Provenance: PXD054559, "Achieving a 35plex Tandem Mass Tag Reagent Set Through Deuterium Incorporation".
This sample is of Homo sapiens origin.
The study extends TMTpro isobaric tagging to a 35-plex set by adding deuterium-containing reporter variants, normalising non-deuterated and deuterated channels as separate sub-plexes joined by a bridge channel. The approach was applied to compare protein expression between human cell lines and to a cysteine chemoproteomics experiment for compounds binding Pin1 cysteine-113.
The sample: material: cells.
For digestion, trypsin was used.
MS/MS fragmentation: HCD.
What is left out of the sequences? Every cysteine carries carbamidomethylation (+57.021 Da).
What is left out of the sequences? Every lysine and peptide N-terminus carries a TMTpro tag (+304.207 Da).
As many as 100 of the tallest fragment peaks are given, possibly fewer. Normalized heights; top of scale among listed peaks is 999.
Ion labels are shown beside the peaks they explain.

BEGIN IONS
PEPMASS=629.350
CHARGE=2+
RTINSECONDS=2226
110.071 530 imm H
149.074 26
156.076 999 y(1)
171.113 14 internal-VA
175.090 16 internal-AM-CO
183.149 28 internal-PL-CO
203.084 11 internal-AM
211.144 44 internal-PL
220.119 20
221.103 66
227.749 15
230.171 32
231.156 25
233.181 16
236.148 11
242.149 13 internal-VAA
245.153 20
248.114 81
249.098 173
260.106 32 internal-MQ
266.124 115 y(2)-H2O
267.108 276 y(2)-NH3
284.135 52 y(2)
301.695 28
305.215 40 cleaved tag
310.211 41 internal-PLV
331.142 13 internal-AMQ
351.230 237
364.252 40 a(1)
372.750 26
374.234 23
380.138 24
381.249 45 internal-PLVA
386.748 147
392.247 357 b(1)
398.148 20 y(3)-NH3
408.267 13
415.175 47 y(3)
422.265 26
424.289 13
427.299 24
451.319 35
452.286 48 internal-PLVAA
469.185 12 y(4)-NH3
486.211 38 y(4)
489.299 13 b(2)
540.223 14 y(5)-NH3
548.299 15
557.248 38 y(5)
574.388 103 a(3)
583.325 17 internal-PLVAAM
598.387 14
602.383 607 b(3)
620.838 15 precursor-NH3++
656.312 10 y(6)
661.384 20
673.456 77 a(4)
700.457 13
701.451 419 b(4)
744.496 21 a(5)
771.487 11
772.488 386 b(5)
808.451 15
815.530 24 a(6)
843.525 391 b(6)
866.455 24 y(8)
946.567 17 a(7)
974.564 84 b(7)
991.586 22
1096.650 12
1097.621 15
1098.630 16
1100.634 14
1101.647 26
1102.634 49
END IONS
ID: SPLVAAMQH
Probability: 0.99
Could also be: nothing close
Modifications: only the fixed ones | Elemental formula: C49[13C]7H93N13[15N]2O15S | Calculated monoisotopic mass: 1256.6872 Da | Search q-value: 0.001 | From protein: Importin-7 (IPO7, O95373) | Residues: 168-176 | Neutral mass: 1256.685 Da | Specificity: one end was not made by the enzyme | Order not fixed by the main ion series: none